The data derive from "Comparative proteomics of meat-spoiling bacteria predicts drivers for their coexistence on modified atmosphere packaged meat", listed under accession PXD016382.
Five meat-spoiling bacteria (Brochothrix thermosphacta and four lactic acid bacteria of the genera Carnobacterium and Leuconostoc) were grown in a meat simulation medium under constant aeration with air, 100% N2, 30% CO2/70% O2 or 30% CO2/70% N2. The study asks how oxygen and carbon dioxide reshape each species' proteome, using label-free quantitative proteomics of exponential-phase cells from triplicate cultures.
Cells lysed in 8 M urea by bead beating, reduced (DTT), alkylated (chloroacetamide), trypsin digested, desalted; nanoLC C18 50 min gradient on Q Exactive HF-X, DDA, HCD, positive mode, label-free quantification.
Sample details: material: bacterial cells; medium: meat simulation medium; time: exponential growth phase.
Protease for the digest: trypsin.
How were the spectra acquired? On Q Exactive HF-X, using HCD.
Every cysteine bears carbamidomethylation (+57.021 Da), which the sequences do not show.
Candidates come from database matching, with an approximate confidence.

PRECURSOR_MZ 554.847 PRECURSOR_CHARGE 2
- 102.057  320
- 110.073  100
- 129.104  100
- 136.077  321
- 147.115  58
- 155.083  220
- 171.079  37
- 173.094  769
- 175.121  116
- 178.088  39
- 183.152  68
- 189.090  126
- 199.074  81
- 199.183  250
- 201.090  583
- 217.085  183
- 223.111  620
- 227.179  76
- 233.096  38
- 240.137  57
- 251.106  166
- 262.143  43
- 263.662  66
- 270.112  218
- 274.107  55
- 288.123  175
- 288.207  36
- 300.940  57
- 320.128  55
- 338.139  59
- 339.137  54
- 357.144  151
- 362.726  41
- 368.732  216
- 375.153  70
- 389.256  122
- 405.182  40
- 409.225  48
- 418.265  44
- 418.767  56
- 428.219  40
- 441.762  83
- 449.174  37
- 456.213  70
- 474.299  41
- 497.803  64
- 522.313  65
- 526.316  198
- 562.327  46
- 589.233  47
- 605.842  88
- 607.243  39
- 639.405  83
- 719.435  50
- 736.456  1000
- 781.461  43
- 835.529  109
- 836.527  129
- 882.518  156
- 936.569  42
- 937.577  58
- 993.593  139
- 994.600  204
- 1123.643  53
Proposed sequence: LITGHLIVDK
How sure: highly likely
Chemical formula: C51H89N13O14
Source protein: 16S rRNA (Guanine(966)-N(2))-methyltransferase RsmD (rsmD, A0A2R8A0U7)
Species: Carnobacterium divergens
Neutral mass: 1107.679 Da
Residues the ladder does not order: I7-V8
Peak annotations: 147.115 y_1, 262.143 y_2, 474.299 y_4, 362.726 y_6²⁺, 781.461 y_7, 882.518 y_8, 441.762 y_8²⁺, 227.179 b_2, 522.313 b_5, 129.104 y_1-H2O, 199.183 a_2, 110.073 Imm-H
Probable second peptide in the scan: AESYSEGTVPLHTLR, 3+, precursor 553.96. Ions: 175.121 y_1, 201.090 b_2, 288.123 b_3, 288.207 y_2, 389.256 y_3, 526.316 y_4, 639.405 y_5, 736.456 y_6, 835.529 y_7, 936.569 y_8, 993.593 y_9